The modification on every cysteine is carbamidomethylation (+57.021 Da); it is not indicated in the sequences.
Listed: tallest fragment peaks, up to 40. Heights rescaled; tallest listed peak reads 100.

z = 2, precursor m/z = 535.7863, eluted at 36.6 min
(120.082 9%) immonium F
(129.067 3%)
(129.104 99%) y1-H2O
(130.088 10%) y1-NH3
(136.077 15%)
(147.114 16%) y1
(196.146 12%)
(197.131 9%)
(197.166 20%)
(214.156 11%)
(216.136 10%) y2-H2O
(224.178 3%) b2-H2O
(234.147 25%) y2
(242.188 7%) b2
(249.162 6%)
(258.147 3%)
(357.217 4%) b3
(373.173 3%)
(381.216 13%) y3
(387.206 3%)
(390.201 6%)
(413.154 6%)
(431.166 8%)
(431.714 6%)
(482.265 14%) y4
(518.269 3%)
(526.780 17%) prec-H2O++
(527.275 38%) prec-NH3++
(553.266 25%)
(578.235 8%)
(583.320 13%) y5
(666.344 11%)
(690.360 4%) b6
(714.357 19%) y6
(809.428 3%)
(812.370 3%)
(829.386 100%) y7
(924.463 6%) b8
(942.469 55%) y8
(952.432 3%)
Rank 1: KIDMTTFSK [near certain]
Formula: C47H79N11O15S
Calculated monoisotopic mass: 1069.5478 Da
Intensity explained: 74%
Observed mass: 1069.558 Da
Residues whose order the peaks leave open: none

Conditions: organism=Homo sapiens. Fragmentation: HCD.